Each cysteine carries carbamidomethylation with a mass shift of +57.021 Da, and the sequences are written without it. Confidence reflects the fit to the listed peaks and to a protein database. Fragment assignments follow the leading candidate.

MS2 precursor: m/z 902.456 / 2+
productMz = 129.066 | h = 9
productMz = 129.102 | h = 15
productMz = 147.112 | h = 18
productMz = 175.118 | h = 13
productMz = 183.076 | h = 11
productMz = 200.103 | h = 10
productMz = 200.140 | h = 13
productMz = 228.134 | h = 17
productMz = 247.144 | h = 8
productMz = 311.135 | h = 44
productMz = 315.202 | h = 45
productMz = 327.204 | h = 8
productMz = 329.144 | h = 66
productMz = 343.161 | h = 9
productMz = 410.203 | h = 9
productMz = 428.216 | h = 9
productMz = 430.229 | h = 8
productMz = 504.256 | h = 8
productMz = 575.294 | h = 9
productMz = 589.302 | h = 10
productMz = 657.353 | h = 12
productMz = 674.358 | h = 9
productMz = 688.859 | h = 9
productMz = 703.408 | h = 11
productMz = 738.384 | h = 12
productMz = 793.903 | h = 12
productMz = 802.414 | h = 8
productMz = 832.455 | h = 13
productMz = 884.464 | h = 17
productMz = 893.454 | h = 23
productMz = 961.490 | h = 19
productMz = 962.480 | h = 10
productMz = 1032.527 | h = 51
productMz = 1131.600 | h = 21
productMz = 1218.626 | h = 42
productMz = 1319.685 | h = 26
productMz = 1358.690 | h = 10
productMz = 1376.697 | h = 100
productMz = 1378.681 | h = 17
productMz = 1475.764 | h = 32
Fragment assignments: 147.112 (y1) | 703.408 (y6) | 832.455 (y7) | 961.490 (y8) | 1032.527 (y9) | 1131.600 (y10) | 1218.626 (y11) | 1319.685 (y12) | 1376.697 (y13) | 688.859 (y13^2+) | 1475.764 (y14) | 738.384 (y14^2+) | 802.414 (y15^2+) | 329.144 (b3) | 428.216 (b4) | 129.102 (y1-18) | 1358.690 (y13-18) | 793.903 (y15-17^2+) | 183.076 (b2-18) | 311.135 (b3-18) | 410.203 (b4-18) | 893.454 (prec-18^2+) | 200.103 (int. AQ) | 200.140 (int. QV-28) | 228.134 (int. QV)
Ranking:
1) EAQVGTSVAEEAVRTEK (confidence 0.99)
Mods: none
Chemical formula: C74H126N22O30
Explained intensity: 76%
Cleavages seen: 11 of 16
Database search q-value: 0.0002

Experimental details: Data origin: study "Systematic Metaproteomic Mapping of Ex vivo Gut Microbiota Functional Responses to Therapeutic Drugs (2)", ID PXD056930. Sample details: organism: human gut metagenome; material: feces (ex vivo cultured gut microbiota). Proteins were proteolysed with trypsin. Precursors were fragmented using HCD; instrument: Orbitrap Exploris 480.